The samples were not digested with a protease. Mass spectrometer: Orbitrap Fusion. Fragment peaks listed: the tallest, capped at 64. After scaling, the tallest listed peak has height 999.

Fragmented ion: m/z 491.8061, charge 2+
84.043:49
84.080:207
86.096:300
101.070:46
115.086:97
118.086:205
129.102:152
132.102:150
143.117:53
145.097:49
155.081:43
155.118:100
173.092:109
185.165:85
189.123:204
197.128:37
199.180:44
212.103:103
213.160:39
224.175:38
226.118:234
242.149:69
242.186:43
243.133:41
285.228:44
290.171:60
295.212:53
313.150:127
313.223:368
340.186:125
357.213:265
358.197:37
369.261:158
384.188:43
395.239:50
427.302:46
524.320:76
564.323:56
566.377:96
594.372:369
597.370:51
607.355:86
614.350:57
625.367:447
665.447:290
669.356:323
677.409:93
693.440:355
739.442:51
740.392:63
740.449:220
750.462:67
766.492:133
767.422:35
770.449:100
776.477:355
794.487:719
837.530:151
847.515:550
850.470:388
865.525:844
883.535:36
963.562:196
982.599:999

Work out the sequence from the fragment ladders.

Precursor neutral mass is 981.598 Da (m/z 491.8061, charge state 2+).

We read the y series from the C-terminus, starting from water plus a proton (19.018):
y1 118.086: +99.068 = V
y2 189.123: +71.037 = A
y3 290.171: +101.048 = T
y ion 614.350: +324.179 = residues not identified by this step
y ion 770.449: +156.099 = R
y ion 883.535: +113.086 = L/I
What remains between the final y ion and the whole peptide (MH+)? 99.07 = V

b ladder from the N-terminus, baseline proton = 1.007:
b2 213.160: +212.153 = a gap consistent with L/I + V
b3 369.261: +156.101 = R
b5 594.372: +225.111 = a gap consistent with P + Q
b6 693.440: +99.068 = V
b7 794.487: +101.047 = T
b8 865.525: +71.038 = A
What is left from the last b ion to MH+ less water: 99.07 = V

From these steps alone: VLR(225.111 Da)VTAV. Each L may be isoleucine.

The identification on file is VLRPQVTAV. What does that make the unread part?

225.111 Da is PQ, whose residues add up to 225.111.
Calculated mass 981.597 Da; observed 981.598 Da.

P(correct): 99%
Peak annotations: precursor at 982.60; b8 at 865.53; b7 at 794.49; b8-H2O at 847.52; b5 at 594.37; b7-H2O at 776.48; b6 at 693.44; Imm-L/I at 86.10; a6 at 665.45; int. PQ at 226.12; y1 at 118.09; y2 at 189.12; b3 at 369.26; a8 at 837.53; a7 at 766.49; int. TA at 173.09; y7 at 770.45; a5 at 566.38; a2 at 185.17; y3 at 290.17; y6 at 614.35; Imm-Q-NH3 at 84.04; int. TA-CO at 145.10; Imm-Q at 101.07; int. TA-H2O at 155.08; b2 at 213.16; y8 at 883.54
Likely also present: KIAPNTPQL (2+, m/z 491.29): y1 at 132.10; b2 at 242.19; b3 at 313.22; y3 at 357.21; b5 at 524.32; b6 at 625.37; y6 at 669.36; y7 at 740.39